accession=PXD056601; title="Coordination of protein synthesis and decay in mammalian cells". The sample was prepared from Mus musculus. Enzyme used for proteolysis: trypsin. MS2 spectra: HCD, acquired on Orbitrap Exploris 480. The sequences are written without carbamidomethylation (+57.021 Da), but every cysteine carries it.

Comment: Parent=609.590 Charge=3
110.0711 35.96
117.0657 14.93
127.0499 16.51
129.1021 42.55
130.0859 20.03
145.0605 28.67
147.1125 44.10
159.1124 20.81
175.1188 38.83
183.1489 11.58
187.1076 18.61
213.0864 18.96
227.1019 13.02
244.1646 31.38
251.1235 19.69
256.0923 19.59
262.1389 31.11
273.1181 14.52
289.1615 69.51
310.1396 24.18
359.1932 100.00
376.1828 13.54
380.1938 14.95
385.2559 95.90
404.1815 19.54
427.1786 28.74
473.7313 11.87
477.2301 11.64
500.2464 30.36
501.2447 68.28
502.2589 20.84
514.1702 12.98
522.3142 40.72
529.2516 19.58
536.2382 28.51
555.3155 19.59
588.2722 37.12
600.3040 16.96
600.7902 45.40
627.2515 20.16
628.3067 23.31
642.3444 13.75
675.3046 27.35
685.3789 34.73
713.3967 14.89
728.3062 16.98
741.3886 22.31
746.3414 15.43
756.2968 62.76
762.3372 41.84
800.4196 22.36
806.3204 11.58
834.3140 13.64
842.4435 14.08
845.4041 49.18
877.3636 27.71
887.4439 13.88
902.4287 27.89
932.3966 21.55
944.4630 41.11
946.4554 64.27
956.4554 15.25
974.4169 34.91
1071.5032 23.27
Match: LEHSCEPPDSSSPDNR, probability 99%
Molecular formula: C72H111N23O31S | Monoisotopic mass: 1825.7537 Da | Matched intensity: 34% | Bonds covered: 11 of 15 | Observed mass: 1825.748 Da | Residues the ladder does not order: L1-H3, S4-C5, P13-D14
Fragment assignments:
- 289.1615: y2
- 501.2447: y4
- 756.2968: b6
- 762.3372: y7
- 175.1188: y1
- 588.2722: y5
- 110.0711: imm(H)
- 974.4169: y9
- 427.1786: b7 2+
- 536.2382: y10 2+
- 877.3636: y8
- 675.3046: y6
- 310.1396: PPD internal
- 932.3966: b8-H2O
- 627.2515: b5
- 251.1235: y4 2+
- 728.3062: a6
- 380.1938: b3
- 514.1702: EHSC internal
Probably co-isolated: SGQTCYHPIR, 2+, precursor 609.79. Ions: b2 145.0605, b3 273.1181, y3 385.2559, y4 522.3142, y5 685.3789, b7 834.3140, y6 845.4041, y7 946.4554